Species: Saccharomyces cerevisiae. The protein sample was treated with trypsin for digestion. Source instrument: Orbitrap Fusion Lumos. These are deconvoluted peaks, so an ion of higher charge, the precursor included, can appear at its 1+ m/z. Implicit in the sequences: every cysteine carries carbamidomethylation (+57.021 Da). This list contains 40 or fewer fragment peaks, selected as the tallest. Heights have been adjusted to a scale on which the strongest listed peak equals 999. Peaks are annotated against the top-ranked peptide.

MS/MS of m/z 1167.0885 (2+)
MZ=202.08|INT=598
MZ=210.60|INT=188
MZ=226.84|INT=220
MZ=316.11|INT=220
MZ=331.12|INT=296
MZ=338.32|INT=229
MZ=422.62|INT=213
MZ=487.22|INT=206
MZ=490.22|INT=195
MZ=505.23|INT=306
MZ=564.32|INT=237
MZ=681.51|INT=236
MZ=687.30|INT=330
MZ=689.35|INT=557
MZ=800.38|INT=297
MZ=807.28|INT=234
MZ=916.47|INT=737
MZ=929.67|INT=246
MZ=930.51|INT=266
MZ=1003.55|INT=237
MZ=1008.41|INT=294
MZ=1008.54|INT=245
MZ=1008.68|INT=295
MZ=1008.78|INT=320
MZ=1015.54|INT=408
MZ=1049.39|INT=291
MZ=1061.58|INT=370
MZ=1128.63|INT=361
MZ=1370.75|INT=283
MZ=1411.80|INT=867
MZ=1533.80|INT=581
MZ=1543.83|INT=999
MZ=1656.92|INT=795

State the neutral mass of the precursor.
It is 2332.162 Da, since (m/z − 1.00728) × 2 gives that value.

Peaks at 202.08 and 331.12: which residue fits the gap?
The step is 129.04; glutamate (E) has residue mass 129.04 and matches it.

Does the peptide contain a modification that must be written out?
No modification to report.

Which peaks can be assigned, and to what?
y4 505.23
y6 +LA 689.35
y8 +NI 916.47
y9 +V 1015.54
y10 +L 1128.63
y12 +NQ 1370.75
y13 +Y 1533.80
b2 +NS 202.08
b3 +E 331.12
b6 +IDQ 687.30
b7 +L 800.38
y4-H2O 487.22

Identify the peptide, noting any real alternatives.
NSEIDQLYNQLVNILADDQK 0.99

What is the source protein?
Superkiller protein 3 (SKI3, P17883), residues 217 to 236.

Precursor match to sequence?
The deviation from the calculated m/z of 1167.0846 is +3.3 ppm.

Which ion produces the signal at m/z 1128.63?
The peak at m/z 1128.63 comes from y10, that is, the last 10 residues (LVNILADDQK), charge 1+.

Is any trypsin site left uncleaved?
None were missed.